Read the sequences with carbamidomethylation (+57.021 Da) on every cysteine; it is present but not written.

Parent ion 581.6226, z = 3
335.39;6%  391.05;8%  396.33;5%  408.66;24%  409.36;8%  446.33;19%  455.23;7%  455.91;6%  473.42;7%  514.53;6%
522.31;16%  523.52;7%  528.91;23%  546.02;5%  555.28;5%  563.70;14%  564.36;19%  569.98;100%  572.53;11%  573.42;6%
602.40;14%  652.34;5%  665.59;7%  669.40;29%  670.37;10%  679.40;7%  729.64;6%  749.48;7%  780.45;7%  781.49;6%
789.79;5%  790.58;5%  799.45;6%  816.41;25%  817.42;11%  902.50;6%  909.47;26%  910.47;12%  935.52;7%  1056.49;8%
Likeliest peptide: EGVKPWTEFFNFNK
How sure: 99%
Precursor error: -0.2 ppm; Bonds covered: 6 of 13; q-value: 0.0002; Observed mass: 1741.846 Da; Order taken from the database: E1-V3, P5-T7, N11-K14
What each peak is: 669.40 -> y5, 909.47 -> b8-H2O, 816.41 -> y6, 528.91 -> b9-H2O++, 522.31 -> y4, 602.40 -> b10-H2O++, 910.47 -> b8-H2O iso1, 817.42 -> y6 iso1, 670.37 -> y5 iso1, 1056.49 -> b9-H2O, 780.45 -> b7-H2O, 665.59 -> y10++, 473.42 -> y7++, 679.40 -> b6-H2O, 729.64 -> y11++, 335.39 -> y5++, 396.33 -> b4-H2O, 652.34 -> y5-NH3

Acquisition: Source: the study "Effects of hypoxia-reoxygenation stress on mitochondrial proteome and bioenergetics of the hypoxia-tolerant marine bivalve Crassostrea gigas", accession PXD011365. Organism(s): Magallana gigas. Proteins were subjected to digestion with trypsin. Which fragmentation method? CID. Low-resolution MS/MS; allow 0.5 m/z on fragment masses.